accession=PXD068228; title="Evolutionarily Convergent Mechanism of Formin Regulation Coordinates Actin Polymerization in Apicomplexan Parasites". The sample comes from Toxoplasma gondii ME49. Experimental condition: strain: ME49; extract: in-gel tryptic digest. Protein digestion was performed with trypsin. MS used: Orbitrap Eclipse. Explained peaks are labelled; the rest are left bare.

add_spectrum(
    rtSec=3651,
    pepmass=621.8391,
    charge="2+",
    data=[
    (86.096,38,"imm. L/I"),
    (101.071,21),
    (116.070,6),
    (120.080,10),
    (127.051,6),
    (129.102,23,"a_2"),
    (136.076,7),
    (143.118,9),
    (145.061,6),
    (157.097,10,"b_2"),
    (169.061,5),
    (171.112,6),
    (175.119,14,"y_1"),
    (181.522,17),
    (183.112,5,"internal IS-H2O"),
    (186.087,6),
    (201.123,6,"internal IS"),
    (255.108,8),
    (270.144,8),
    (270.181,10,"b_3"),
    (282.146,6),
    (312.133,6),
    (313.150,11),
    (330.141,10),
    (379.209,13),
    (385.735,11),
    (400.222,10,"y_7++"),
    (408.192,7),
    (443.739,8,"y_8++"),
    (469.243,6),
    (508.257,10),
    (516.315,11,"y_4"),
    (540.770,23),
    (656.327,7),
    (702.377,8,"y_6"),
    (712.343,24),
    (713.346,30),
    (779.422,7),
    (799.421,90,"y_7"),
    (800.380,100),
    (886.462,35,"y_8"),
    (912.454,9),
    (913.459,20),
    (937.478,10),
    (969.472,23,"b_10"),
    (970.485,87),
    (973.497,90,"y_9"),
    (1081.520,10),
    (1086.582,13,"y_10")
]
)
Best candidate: GVISSPADELVR
Probability correct: 0.99
Alternative assignments: none in contention
Chemical formula: C53H91N15O19 | Calculated monoisotopic mass: 1241.6616 Da | Explained intensity: 43% | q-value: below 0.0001 | Organism: Toxoplasma gondii
Likely interfering peptide: GSQGLSGFEGFR/2 at m/z 621.30, with 145.061 (b_2) | 330.141 (b_4) | 379.209 (y_3) | 712.343 (y_6) | 912.454 (y_8)